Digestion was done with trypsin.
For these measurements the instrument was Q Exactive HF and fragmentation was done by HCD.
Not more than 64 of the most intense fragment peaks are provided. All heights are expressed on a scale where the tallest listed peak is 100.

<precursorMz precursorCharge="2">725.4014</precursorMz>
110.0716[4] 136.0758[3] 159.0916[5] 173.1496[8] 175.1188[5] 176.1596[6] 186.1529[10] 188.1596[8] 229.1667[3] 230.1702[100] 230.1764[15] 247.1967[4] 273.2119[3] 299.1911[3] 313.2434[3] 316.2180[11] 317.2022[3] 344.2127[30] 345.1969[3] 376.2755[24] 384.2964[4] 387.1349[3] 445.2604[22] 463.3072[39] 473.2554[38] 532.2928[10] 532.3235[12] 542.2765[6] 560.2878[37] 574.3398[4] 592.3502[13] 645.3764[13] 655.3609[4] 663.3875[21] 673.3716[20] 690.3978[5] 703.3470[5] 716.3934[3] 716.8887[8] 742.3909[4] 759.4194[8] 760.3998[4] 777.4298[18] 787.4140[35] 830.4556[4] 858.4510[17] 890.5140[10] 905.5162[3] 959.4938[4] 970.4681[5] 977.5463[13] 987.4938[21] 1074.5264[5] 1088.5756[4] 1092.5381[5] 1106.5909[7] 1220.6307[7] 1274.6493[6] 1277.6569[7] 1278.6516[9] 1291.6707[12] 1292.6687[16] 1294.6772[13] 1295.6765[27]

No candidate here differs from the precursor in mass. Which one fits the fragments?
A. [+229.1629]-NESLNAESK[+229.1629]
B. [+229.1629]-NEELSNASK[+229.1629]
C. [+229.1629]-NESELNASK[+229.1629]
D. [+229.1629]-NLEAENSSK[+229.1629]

A, sequence [+229.1629]-NESLNAESK[+229.1629]. Count of matched b and y ions: 16 for A, 8 for B, 10 for C and 6 for D.

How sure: 99%
Annotated peaks:
* 230.1702 = tag ion
* 463.3072 = y2
* 473.2554 = b2
* 560.2878 = b3
* 787.4140 = b5
* 344.2127 = b1
* 376.2755 = y1
* 445.2604 = a2
* 663.3875 = y4
* 987.4938 = b7
* 673.3716 = b4
* 777.4298 = y5
* 858.4510 = b6
* 645.3764 = y4-H2O
* 592.3502 = y3
* 977.5463 = y7
* 316.2180 = a1
* 532.2928 = a3
* 890.5140 = y6
* 716.8887 = parent-NH3++
* 759.4194 = y5-H2O
* 1106.5909 = y8
* 542.2765 = b3-H2O
* 1074.5264 = b8
* 970.4681 = b7-NH3
* 959.4938 = a7
* 830.4556 = a6
* 760.3998 = y5-NH3
* 1088.5756 = y8-H2O
* 574.3398 = y3-H2O
* 655.3609 = b4-H2O
* 716.3934 = parent-H2O++